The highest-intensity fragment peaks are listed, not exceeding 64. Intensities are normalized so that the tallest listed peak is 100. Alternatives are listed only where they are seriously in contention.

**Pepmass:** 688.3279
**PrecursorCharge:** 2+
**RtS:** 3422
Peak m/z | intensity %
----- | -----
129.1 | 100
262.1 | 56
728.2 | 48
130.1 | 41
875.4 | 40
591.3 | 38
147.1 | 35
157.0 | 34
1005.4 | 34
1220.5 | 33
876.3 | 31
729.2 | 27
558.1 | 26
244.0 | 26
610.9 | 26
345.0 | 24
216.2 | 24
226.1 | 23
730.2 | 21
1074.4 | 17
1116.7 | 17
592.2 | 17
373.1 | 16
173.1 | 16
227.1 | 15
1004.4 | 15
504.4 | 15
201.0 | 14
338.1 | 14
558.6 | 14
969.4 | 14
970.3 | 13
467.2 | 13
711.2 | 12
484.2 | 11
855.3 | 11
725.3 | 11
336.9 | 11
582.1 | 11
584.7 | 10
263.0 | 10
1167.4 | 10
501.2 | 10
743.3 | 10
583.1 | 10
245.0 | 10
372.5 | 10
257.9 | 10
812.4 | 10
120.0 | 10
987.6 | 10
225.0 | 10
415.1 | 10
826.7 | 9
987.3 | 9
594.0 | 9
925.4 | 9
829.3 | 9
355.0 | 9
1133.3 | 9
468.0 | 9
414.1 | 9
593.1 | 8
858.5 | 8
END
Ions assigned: 147.1 is y1+ +K, 262.1 is y2+ +D, 591.3 is y5+ +SLE, 728.2 is y6+ +H, 875.4 is y7+ +F, 1004.4 is y8+ +E, 157.0 is b1+ +[Carbamyl]-L, 244.0 is b2+ +S, 501.2 is b4+ +QE, 373.1 is y3-H2O+, 226.1 is b2-H2O+, 355.0 is b3-NH3+, 484.2 is b4-NH3+, 855.3 is b7-NH3+, 129.1 is a1+, 216.2 is a2+, 120.0 is immonium F, 592.2 is y5+ 13C, 729.2 is y6+ 13C
First choice: [Carbamyl]-LSQEFHSLEDK (85%)
Mods: carbamylation on the N-terminus; Calculated mass: 1374.6416 Da; Precursor error: -0.2 ppm; Share of listed intensity explained: 46%; Observed mass: 1374.641 Da; Residues the ladder does not order: S7-E9

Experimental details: The sample was digested using trypsin. Fragmentation | HCD. Fragment tolerance: 0.5 m/z.